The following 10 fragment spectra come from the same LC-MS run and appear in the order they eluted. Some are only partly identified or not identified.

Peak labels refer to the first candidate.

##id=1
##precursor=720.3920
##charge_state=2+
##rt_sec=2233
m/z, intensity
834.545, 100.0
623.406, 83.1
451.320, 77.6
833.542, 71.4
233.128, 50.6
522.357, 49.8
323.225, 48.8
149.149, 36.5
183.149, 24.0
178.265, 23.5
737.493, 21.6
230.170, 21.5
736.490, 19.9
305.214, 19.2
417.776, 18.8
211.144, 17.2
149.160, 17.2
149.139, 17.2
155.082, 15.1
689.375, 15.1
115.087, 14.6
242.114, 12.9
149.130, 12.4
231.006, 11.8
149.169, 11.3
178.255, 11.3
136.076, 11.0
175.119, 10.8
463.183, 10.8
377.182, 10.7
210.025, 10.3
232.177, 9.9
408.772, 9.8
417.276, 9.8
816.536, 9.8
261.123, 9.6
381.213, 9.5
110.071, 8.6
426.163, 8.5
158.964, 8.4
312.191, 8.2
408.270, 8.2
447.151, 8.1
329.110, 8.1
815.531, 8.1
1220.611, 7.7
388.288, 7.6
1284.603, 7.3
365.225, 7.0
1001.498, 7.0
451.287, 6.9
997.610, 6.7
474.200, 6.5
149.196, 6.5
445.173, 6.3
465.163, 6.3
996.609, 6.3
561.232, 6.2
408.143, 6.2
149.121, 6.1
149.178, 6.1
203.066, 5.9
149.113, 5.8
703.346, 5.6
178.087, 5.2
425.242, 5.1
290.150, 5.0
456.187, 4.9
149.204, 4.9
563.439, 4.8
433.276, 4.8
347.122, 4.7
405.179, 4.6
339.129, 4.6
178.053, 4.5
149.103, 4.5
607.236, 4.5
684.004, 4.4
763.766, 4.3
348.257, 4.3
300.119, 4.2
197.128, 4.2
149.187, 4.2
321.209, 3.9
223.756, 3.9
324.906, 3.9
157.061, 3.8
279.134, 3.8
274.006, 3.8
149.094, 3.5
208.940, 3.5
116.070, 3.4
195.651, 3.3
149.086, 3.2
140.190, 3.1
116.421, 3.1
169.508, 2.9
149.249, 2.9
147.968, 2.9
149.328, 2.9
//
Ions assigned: 451.320 [y1 +K[TMTpro]], 522.357 [y2 +A], 623.406 [y3 +T], 736.490 [y4 +L], 833.542 [y5 +P], 417.276 [y5^2], 996.609 [y6 +Y], 203.066 [b2 +SD], 347.122 [b4 +SG], 607.236 [b6 +PY], 815.531 [y5-18], 408.270 [y5-18^2], 329.110 [b4-18], 426.163 [b5-18], 242.114 [int. SGP], 312.191 [int. PLT], 405.179 [int. SGPY], 136.076 [Y immonium], 305.214 [whole tag], 997.610 [y6 iso1]
Assignment: SDSGPYPLTAK[TMTpro]
How sure: very high, 99%
Formula: C58[13C]7H103N13[15N]2O21
Bond coverage: 8 of 10
Source protein: Titin (Ttn, A2ASS6)
Position in protein: 22920-22930
Observed mass: 1438.769 Da

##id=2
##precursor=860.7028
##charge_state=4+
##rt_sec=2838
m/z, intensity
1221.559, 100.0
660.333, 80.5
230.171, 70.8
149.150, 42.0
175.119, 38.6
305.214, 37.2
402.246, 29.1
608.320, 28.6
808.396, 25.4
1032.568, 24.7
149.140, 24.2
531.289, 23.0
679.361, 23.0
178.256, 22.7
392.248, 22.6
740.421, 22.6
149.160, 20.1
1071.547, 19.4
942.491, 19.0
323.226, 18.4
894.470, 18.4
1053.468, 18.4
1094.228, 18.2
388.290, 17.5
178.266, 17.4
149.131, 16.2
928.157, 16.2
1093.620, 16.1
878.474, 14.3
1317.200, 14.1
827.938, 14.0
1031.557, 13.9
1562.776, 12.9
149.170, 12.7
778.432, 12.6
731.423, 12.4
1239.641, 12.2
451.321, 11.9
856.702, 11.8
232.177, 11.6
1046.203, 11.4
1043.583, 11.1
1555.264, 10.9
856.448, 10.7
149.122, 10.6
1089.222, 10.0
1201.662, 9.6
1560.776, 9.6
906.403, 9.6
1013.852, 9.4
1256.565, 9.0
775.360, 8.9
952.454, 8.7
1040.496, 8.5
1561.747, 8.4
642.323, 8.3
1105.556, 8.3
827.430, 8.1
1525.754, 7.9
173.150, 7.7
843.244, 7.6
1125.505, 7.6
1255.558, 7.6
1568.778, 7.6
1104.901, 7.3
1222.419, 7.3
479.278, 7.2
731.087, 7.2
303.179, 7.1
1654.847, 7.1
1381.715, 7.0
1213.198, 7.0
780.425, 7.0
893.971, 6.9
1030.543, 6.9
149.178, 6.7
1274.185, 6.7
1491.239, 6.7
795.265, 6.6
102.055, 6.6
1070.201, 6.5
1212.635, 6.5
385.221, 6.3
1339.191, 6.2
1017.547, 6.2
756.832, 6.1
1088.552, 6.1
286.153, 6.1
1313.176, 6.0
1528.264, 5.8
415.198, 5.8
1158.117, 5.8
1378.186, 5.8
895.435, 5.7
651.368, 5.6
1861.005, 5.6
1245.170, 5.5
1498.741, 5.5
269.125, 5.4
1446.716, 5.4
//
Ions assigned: 175.119 [y1 +R], 303.179 [y2 +Q], 402.246 [y3 +V], 531.289 [y4 +E], 660.333 [y5 +E], 775.360 [y6 +D], 906.403 [y7 +M], 1053.468 [y8 +F], 1221.559 [y10 +PA], 827.430 [y11^2 +K[TMTpro]], 1043.583 [y12^2 +K[TMTpro]], 392.248 [b1 +[TMTpro]-S], 479.278 [b2 +S], 608.320 [b3 +E], 679.361 [b4 +A], 808.396 [b5 +E], 895.435 [b6 +S], 952.454 [b7 +G], 1255.558 [b10 +SSE], 893.971 [b12^2 +VK[TMTpro]], 740.421 [b13^3 +K[TMTpro]], 1089.222 [b22^3], 286.153 [y2-17], 385.221 [y3-17], 642.323 [y5-18], 1381.715 [b18-18^2], 651.368 [a4], 856.448 [precursor-17^4], 102.055 [E immonium], 305.214 [whole tag], 827.938 [y11^2 iso1], 856.702 [precursor-17^4 iso1], 1256.565 [b10 iso1]
Assignment: [TMTpro]-SSEAESGSSEVK[TMTpro]K[TMTpro]PAFMDEEVQR
How sure: very high, 99%
Formula: C128[13C]21H242N32[15N]6O51S
Bond coverage: 19 of 22
Source protein: Small ribosomal subunit protein mS22 (Mrps22, Q9CXW2)
Position in protein: 54-76
Observed mass: 3438.782 Da
Peptide ends: one end was not made by the enzyme

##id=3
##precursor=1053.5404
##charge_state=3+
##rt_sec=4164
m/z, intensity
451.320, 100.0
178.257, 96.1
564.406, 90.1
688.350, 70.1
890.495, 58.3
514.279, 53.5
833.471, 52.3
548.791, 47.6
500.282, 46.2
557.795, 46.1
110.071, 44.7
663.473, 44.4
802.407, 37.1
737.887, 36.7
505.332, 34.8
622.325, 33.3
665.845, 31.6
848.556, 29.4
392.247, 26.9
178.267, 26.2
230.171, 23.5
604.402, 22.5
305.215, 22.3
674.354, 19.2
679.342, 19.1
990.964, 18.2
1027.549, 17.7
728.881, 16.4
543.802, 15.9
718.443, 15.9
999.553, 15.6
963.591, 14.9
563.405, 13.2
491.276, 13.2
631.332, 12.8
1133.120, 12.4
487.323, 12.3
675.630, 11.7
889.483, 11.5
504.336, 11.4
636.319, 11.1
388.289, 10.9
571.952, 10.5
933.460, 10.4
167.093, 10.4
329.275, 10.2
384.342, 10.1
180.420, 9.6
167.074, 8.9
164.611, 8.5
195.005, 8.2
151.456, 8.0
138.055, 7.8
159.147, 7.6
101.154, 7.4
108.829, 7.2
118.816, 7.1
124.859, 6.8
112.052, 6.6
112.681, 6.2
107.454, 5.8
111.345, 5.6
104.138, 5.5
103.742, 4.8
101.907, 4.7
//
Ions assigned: 451.320 [y1 +K[TMTpro]], 564.406 [y2 +L], 663.473 [y3 +V], 848.556 [y5 +NA], 963.591 [y6 +D], 392.247 [b1 +[TMTpro]-S], 505.332 [b2 +I], 604.402 [b3 +V], 718.443 [b4 +N], 833.471 [b5 +N[Deamidated]], 890.495 [b6 +G], 1027.549 [b7 +H], 514.279 [b7^2], 557.795 [b8^2 +S], 631.332 [b9^2 +F], 688.350 [b10^2 +N], 737.887 [b11^2 +V], 802.407 [b12^2 +E], 933.460 [b14^2 +FD], 990.964 [b15^2 +D], 487.323 [b2-18], 548.791 [b8-18^2], 622.325 [b9-18^2], 679.342 [b10-18^2], 728.881 [b11-18^2], 999.553 [a7], 110.071 [H immonium], 305.215 [whole tag]
Assignment: [TMTpro]-SIVNN[Deamidated]GHSFNVEFDDSQDNAVLK[TMTpro]
How sure: very high, 99%
Formula: C125[13C]14H214N32[15N]4O47
Bond coverage: 19 of 22
Observed mass: 3157.599 Da

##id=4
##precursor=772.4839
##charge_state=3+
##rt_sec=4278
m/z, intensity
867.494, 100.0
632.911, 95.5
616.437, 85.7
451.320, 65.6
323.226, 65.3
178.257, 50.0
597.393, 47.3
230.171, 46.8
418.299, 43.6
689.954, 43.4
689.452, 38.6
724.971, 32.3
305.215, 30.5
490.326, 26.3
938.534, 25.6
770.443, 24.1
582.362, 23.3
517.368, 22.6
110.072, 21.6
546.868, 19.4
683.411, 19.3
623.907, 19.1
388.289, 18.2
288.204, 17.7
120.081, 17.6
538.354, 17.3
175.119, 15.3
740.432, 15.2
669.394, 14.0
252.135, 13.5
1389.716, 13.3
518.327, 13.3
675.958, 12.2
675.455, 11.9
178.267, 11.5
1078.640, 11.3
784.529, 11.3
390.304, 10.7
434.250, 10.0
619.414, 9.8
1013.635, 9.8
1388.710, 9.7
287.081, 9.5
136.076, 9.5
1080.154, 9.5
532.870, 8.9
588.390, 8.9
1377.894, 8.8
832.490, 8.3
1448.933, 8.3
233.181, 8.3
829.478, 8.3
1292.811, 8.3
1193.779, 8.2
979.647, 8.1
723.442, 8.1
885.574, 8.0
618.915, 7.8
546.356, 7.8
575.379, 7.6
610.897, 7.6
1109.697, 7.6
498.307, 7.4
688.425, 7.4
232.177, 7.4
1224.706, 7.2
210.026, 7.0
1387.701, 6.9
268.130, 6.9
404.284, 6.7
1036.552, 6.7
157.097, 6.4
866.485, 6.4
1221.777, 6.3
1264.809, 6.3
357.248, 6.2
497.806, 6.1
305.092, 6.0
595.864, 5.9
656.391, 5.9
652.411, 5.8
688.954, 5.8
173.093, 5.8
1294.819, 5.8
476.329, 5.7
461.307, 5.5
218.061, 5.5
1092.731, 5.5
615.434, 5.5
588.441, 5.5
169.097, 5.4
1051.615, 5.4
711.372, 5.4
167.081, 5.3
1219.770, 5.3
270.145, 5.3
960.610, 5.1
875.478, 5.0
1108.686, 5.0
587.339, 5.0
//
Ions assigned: 175.119 [y1 +R], 979.647 [b3 +[TMTpro]-EK[TMTpro]L], 490.326 [b3^2], 1193.779 [b5 +TL], 597.393 [b5^2], 1264.809 [b6 +A], 632.911 [b6^2], 1377.894 [b7 +L], 689.452 [b7^2], 588.390 [b5-18^2], 623.907 [b6-18^2], 305.215 [whole tag], 689.954 [b7^2 iso1]
Assignment: [TMTpro]-EK[TMTpro]LTLALK[TMTpro]ENSR with an M+1 precursor
How sure: high, 90%
Formula: C84[13C]21H183N21[15N]6O29
Bond coverage: 5 of 11
Source protein: Ninein-like protein (Ninl, Q6ZQ12)
Position in protein: 487-498
Observed mass: 2314.430 Da (M+1 peak)

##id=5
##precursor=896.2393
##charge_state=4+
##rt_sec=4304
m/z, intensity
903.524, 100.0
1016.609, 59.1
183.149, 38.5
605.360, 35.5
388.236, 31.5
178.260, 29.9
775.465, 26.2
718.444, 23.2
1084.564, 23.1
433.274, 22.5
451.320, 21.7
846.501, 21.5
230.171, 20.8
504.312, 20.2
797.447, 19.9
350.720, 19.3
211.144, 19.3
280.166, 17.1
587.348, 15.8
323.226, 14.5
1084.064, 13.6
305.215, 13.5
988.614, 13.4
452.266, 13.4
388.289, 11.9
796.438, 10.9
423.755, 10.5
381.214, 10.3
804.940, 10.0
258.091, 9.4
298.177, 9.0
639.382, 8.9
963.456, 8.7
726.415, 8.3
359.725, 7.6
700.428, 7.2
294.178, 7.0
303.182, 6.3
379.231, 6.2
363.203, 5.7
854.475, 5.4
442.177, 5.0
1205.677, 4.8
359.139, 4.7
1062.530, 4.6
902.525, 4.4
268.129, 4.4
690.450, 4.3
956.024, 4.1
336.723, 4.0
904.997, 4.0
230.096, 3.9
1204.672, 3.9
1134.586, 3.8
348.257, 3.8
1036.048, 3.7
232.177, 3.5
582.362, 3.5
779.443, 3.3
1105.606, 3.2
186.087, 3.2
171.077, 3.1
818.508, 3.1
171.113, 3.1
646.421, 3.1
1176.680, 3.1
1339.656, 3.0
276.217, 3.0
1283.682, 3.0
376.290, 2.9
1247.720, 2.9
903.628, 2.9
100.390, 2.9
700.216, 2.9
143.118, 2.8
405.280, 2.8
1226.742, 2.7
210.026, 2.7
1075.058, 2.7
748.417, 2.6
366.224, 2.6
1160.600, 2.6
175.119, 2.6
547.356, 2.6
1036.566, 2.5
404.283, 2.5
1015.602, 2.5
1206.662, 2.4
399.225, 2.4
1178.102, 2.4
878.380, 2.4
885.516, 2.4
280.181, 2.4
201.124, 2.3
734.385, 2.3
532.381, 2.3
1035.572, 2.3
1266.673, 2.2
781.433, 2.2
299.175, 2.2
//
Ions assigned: 451.320 [y1 +K[TMTpro]], 582.362 [y2 +M], 639.382 [y3 +G], 726.415 [y4 +S], 797.447 [y5 +A], 1084.564 [y14^2], 433.274 [b1 +[TMTpro]-Q], 504.312 [b2 +A], 605.360 [b3 +T], 718.444 [b4 +L], 775.465 [b5 +G], 846.501 [b6 +A], 903.524 [b7 +G], 1016.609 [b8 +L], 1226.742 [b10 +PI], 779.443 [y5-18], 587.348 [b3-18], 700.428 [b4-18], 885.516 [b7-18], 405.280 [a1], 690.450 [a4], 818.508 [a6], 988.614 [a8], 143.118 [int. LG-28], 171.113 [int. LG], 183.149 [int. LP-28], 186.087 [int. GAG], 201.124 [int. IS], 211.144 [int. LP], 280.166 [int. PIS-18], 298.177 [int. PIS], 399.225 [int. PIST], 532.381 [int. K[TMTpro]V], 547.356 [int. NK[TMTpro]], 646.421 [int. VNK[TMTpro]], 305.215 [whole tag]
Assignment: [TMTpro]-QATLGAGLPISTP[Oxidation]C[Carbamidomethyl]TTVNK[TMTpro]VC[Trioxidation]ASGMK[TMTpro]
How sure: high, 85%
Formula: C133[13C]21H264N34[15N]6O49S3
Bond coverage: 15 of 25
Source protein: Acetyl-CoA acetyltransferase, mitochondrial (Acat1, Q8QZT1)
Position in protein: 103-128
Observed mass: 3580.928 Da

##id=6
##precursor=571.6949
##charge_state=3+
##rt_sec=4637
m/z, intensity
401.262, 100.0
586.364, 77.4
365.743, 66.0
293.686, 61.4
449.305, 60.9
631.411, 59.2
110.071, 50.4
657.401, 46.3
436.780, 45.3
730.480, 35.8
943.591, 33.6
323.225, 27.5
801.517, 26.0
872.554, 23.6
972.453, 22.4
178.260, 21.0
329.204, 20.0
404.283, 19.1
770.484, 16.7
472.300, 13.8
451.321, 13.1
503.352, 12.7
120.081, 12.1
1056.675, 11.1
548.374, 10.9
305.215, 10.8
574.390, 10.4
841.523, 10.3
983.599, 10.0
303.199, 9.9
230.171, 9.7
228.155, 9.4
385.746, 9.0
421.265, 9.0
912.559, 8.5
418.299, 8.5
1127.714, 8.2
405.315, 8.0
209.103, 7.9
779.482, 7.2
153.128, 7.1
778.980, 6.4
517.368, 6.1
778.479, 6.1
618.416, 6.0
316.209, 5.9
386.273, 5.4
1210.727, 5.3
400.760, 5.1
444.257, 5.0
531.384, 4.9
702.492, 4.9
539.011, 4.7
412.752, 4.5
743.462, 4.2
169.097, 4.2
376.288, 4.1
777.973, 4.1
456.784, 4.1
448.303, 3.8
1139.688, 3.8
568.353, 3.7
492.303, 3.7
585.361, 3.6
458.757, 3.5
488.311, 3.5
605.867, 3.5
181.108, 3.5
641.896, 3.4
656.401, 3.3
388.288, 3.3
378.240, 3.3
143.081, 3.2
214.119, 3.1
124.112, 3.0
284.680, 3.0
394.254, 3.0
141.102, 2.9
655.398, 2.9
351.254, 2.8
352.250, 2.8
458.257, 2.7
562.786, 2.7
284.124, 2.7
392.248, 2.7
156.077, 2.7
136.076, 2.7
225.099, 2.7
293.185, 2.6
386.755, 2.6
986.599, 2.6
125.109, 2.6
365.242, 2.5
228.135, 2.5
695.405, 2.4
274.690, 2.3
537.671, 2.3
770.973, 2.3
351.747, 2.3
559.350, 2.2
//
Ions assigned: 451.321 [y1 +K[TMTpro]], 841.523 [y5], 421.265 [y5^2], 912.559 [y6 +A], 456.784 [y6^2], 983.599 [y7 +A], 492.303 [y7^2], 1139.688 [y9 +GV], 1210.727 [y10 +A], 605.867 [y10^2], 655.398 [y11^2 +V], 404.283 [b1 +[TMTpro]-V], 503.352 [b2 +V], 574.390 [b3 +A], 631.411 [b4 +G], 730.480 [b5 +V], 801.517 [b6 +A], 872.554 [b7 +A], 412.752 [y5-17^2], 376.288 [a1], 228.135 [int. VAG], 110.071 [H immonium], 305.215 [whole tag]
Assignment: [TMTpro]-VVAGVAAT[Dehydrated]LGHK[TMTpro]
How sure: moderate, 70%
Observed mass: 1712.063 Da

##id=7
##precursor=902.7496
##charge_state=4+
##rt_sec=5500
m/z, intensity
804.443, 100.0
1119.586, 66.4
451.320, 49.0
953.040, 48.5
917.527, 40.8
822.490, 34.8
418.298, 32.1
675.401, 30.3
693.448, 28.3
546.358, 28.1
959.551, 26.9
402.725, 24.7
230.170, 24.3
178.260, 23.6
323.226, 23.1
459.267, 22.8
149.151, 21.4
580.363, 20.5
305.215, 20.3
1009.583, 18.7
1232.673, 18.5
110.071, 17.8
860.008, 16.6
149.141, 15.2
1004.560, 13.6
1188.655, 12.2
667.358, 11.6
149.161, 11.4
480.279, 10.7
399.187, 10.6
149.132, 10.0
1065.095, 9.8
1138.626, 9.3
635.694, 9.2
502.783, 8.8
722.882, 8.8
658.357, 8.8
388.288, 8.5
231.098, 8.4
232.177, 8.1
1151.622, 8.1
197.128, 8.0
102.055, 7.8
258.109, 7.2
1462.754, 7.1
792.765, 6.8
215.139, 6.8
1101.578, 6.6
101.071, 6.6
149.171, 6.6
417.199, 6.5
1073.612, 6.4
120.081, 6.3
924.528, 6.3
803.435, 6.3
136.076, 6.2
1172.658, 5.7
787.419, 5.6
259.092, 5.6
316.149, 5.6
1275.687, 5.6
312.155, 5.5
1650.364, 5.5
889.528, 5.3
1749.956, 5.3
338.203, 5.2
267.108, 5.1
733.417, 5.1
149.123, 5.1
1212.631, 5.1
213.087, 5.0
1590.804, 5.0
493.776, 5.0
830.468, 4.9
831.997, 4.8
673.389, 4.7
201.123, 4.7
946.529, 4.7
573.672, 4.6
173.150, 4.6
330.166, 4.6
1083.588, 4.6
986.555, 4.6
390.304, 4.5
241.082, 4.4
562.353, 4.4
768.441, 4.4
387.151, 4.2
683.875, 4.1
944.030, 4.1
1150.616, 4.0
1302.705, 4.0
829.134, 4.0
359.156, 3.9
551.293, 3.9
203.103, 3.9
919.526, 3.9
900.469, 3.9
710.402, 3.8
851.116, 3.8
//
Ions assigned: 451.320 [y1 +K[TMTpro]], 580.363 [y2 +E], 693.448 [y3 +L], 822.490 [y4 +E], 959.551 [y5 +H], 480.279 [y5^2], 1172.658 [y7 +NV], 860.008 [y10^2 +GGK[TMTpro]], 573.672 [y10^3], 924.528 [y11^2 +E], 953.040 [y12^2 +G], 635.694 [y12^3], 1009.583 [y13^2 +L], 673.389 [y13^3], 1073.612 [y14^2 +Q], 1188.655 [y16^2 +TE], 792.765 [y16^3], 830.468 [y17^3 +L], 1302.705 [y18^2 +D], 418.298 [b1 +[TMTpro]-L], 546.358 [b2 +Q], 675.401 [b3 +E], 804.443 [b4 +E], 917.527 [b5 +I], 1004.560 [b6 +S], 1119.586 [b7 +D], 1232.673 [b8 +L], 1462.754 [b10 +TE], 1275.687 [b18^2], 562.353 [y2-18], 944.030 [y12-18^2], 1065.095 [y14-17^2], 787.419 [b4-17], 986.555 [b6-18], 1101.578 [b7-18], 390.304 [a1], 889.528 [a5], 197.128 [int. LT-18], 201.123 [int. IS], 203.103 [int. TE-28], 213.087 [int. TE-18], 215.139 [int. LT], 231.098 [int. TE], 241.082 [int. EE-18], 258.109 [int. QE], 259.092 [int. EE], 267.108 [int. HE], 312.155 [int. EIS-18], 316.149 [int. ISD], 330.166 [int. EIS], 359.156 [int. TEQ], 387.151 [int. QEE], 417.199 [int. SDLT], 101.071 [Q immonium], 102.055 [E immonium], 110.071 [H immonium], 305.215 [whole tag]
Assignment: [TMTpro]-LQEEISDLTEQLGEGGK[TMTpro]NVHELEK[TMTpro]
How sure: very high, 99%
Formula: C138[13C]21H262N34[15N]6O53
Bond coverage: 20 of 23
Source protein: Myosin-6 (Myh6, Q02566)
Position in protein: 1507-1530
Observed mass: 3606.969 Da
Peptide ends: one end was not made by the enzyme

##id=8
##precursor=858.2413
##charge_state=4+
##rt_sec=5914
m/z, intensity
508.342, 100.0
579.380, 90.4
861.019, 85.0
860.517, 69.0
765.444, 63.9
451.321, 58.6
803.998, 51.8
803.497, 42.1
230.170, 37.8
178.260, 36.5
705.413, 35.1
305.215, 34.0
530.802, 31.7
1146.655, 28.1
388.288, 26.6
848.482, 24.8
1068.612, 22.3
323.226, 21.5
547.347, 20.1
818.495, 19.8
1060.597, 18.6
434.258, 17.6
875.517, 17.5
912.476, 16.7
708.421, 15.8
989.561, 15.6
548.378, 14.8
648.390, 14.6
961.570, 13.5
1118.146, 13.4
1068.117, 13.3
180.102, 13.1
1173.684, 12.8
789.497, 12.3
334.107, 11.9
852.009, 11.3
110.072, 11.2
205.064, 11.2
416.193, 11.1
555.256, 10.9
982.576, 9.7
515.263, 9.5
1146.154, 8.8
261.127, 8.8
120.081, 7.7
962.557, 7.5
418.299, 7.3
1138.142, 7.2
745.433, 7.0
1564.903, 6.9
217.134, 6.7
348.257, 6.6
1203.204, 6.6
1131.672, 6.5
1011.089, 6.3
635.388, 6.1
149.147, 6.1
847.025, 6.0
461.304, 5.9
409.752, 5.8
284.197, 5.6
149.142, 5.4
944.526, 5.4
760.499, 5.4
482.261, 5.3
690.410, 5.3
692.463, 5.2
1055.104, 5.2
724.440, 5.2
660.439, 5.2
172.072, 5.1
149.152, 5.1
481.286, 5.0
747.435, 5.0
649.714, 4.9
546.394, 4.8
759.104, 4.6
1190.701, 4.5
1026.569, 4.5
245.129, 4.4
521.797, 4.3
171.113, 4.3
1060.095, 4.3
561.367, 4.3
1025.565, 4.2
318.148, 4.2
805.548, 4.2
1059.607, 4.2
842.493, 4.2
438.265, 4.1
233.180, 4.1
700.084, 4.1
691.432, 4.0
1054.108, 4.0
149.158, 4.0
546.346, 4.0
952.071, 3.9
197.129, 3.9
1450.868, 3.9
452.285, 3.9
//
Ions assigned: 451.321 [y1 +K[TMTpro]], 508.342 [y2 +G], 579.380 [y3 +A], 708.421 [y4 +E], 765.444 [y5 +G], 912.476 [y6 +M[Oxidation]], 1025.565 [y7 +L], 434.258 [b1 +[TMTpro]-E], 547.347 [b2 +L], 648.390 [b3 +T], 705.413 [b4 +G], 818.495 [b5 +L], 875.517 [b6 +G], 989.561 [b7 +N], 1060.597 [b8 +A], 1173.684 [b9 +L], 803.497 [b10^2 +K[TMTpro]], 860.517 [b11^2 +N], 982.576 [b13^2 +PF], 1011.089 [b14^2 +G], 1068.117 [b15^2 +N], 1146.154 [b17^2 +VG], 561.367 [y3-18], 690.410 [y4-18], 747.435 [y5-18], 848.482 [y6-64], 1131.672 [y9-64], 852.009 [b11-17^2], 1059.607 [b15-17^2], 961.570 [a7], 171.113 [int. GL], 172.072 [int. GN], 205.064 [int. M[Oxidation]G], 217.134 [int. PF-28], 245.129 [int. PF], 261.127 [int. LM[Oxidation]], 284.197 [int. GLL], 318.148 [int. LM[Oxidation]G], 334.107 [int. M[Oxidation]GE], 416.193 [int. NPFG], 515.263 [int. PFGNV], 546.394 [int. LK[TMTpro]], 660.439 [int. LK[TMTpro]N], 120.081 [F immonium], 305.215 [whole tag], 803.998 [b10^2 iso1], 861.019 [b11^2 iso1], 1026.569 [y7 iso1], 1068.612 [b15^2 iso1], 1146.655 [b17^2 iso1]
Assignment: [TMTpro]-ELTGLGNALK[TMTpro]NPFGNVGLLM[Oxidation]GEAGK[TMTpro] with an M+1 precursor
How sure: moderate, 65%
Lower-ranked matches: [TMTpro]-ELTGLGNALK[TMTpro]NPFGN[Deamidated]VGLLM[Oxidation]GEAGK[TMTpro] (very low, 25%)
Either deamidation, or the instrument picked a heavier isotope.
Source protein: Very long-chain specific acyl-CoA dehydrogenase, mitochondrial (Acadvl, P50544)
Position in protein: 484-508
Observed mass: 3428.936 Da (M+1 peak)

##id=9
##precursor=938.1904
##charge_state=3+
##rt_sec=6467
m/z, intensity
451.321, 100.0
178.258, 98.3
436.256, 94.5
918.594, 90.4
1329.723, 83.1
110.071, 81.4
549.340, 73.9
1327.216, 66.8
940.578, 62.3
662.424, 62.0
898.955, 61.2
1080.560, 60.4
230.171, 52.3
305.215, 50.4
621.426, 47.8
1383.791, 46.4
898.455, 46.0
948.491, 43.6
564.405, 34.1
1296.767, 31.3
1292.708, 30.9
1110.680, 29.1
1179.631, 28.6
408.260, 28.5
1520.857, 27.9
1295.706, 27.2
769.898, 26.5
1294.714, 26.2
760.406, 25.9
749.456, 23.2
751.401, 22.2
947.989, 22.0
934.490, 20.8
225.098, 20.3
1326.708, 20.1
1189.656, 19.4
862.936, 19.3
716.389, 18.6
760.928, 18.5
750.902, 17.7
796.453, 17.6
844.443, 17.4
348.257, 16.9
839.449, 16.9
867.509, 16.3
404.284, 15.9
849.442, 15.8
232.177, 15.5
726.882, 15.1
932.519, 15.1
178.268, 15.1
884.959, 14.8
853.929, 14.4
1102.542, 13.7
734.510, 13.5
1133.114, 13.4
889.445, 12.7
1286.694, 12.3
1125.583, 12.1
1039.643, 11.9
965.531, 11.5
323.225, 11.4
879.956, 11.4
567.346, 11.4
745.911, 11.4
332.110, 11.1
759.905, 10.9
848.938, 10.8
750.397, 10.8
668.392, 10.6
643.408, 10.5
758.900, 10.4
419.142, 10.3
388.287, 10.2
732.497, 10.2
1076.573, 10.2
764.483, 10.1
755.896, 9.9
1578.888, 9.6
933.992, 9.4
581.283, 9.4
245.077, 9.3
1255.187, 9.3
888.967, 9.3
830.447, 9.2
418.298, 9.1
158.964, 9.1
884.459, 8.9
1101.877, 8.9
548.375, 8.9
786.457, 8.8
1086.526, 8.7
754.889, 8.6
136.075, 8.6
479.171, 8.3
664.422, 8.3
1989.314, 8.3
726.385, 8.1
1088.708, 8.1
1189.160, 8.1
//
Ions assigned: no ion series assigned
Assignment: unknown
Observed mass: 2811.549 Da

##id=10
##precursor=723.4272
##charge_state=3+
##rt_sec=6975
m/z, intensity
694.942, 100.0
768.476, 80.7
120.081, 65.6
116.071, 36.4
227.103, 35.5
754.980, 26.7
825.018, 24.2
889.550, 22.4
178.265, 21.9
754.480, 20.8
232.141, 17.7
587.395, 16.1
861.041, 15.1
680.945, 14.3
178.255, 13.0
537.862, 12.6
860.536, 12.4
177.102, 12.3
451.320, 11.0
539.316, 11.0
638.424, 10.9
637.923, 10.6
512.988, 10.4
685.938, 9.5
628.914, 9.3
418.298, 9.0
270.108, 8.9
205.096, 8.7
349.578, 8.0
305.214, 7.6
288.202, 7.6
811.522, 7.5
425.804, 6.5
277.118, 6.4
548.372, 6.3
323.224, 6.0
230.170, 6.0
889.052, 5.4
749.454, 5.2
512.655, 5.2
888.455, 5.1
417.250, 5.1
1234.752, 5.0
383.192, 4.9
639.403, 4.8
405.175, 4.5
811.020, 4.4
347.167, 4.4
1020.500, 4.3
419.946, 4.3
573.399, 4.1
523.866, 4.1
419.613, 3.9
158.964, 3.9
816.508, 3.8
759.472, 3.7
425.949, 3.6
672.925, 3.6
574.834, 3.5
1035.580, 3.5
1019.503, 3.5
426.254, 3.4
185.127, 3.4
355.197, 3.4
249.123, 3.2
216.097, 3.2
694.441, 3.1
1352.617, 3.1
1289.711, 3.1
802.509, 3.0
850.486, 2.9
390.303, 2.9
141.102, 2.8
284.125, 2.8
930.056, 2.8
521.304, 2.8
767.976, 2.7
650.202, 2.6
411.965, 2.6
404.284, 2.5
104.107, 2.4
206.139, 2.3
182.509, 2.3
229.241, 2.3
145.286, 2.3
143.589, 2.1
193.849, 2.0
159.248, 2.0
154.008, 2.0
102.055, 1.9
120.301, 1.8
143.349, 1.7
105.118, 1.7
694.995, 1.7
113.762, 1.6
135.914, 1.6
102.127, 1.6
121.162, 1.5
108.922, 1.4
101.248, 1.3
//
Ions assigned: 116.071 [y1 +P], 418.298 [b1 +[TMTpro]-L], 425.804 [b2^2 +K[TMTpro]], 537.862 [b4^2 +E[Dehydrated]I], 587.395 [b5^2 +V], 637.923 [b6^2 +T], 694.942 [b7^2 +N], 768.476 [b8^2 +F], 825.018 [b9^2 +L], 860.536 [b10^2 +A], 889.052 [b11^2 +G], 227.103 [y2-18], 628.914 [b6-18^2], 685.938 [b7-18^2], 759.472 [b8-18^2], 816.508 [b9-17^2], 390.303 [a1], 177.102 [int. GF-28], 185.127 [int. LA], 205.096 [int. GF], 216.097 [int. TN], 249.123 [int. FE-28], 277.118 [int. FE], 405.175 [int. AGFE], 102.055 [E immonium], 120.081 [F immonium], 305.214 [whole tag], 638.424 [b6^2 iso1], 861.041 [b10^2 iso1]
Assignment: [TMTpro]-LK[TMTpro]E[Dehydrated]IVTNFLAGFEP
How sure: high, 85%
Formula: C91[13C]14H164N18[15N]4O26
Bond coverage: 11 of 13
Source protein: ATP synthase F(1) complex subunit alpha, mitochondrial (Atp5f1a, Q03265)
Position in protein: 540-553
Observed mass: 2167.260 Da

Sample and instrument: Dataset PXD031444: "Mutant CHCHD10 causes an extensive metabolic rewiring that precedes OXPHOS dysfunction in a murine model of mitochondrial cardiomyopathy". Sample origin: Mus musculus. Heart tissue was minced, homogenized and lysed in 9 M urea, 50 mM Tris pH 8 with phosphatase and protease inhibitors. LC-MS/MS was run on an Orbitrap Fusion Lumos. The digestion used trypsin. The mass spectrometer used was Orbitrap Fusion Lumos, with HCD as the fragmentation method.